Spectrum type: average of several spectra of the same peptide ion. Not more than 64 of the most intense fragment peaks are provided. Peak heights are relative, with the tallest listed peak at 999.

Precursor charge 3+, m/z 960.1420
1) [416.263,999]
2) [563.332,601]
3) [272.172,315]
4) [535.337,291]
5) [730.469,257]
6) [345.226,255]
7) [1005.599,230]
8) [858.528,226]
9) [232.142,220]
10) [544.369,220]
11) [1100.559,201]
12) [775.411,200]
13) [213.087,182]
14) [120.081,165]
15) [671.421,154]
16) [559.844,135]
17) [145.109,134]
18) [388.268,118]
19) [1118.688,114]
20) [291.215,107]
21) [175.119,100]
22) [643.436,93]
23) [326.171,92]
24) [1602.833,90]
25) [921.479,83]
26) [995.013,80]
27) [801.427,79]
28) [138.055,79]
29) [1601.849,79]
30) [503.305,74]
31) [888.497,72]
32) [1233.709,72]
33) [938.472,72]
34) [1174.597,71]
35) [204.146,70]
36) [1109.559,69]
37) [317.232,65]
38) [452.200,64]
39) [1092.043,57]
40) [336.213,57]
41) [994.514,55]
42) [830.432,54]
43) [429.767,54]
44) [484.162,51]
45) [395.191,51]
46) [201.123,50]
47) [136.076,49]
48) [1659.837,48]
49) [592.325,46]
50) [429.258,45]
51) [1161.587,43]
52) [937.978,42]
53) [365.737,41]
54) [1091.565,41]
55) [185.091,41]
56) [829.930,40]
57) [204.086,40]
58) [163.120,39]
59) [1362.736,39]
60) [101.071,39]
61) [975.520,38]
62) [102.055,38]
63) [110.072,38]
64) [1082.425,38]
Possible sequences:
* [iTRAQ4plex]-SLAFPDLSEGSS[Phospho]TEDLFQSVK[iTRAQ4plex]PR | 0.45
* [iTRAQ4plex]-SLAFPDLSEGS[Phospho]STEDLFQSVK[iTRAQ4plex]PR | 0.30
* [iTRAQ4plex]-SLAFPDLSEGSST[Phospho]EDLFQSVK[iTRAQ4plex]PR | 0.20
Taxon: Mus musculus
What each peak is for the leading candidate: 175.119 = y1; 272.172 = y2; 544.369 = y3; 643.436 = y4; 730.469 = y5; 365.737 = y5^2+; 858.528 = y6; 429.767 = y6^2+; 1005.599 = y7; 503.305 = y7^2+; 1118.688 = y8; 559.844 = y8^2+; 1233.709 = y9; 1362.736 = y10; 232.142 = b1; 345.226 = b2; 416.263 = b3; 563.332 = b4; 775.411 = b6; 888.497 = b7; 975.520 = b8; 1161.587 = b10; 1109.559 = y19-98^2+; 204.146 = a1; 317.232 = a2; 388.268 = a3; 535.337 = a4; 185.091 = internal-PD-28; 201.123 = internal-LS; 213.087 = internal-PD; 326.171 = internal-PDL; 101.071 = imm(Q); 102.055 = imm(E); 120.081 = imm(F); 145.109 = intact tag

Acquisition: Sample from Mus musculus. Frag. method: HCD.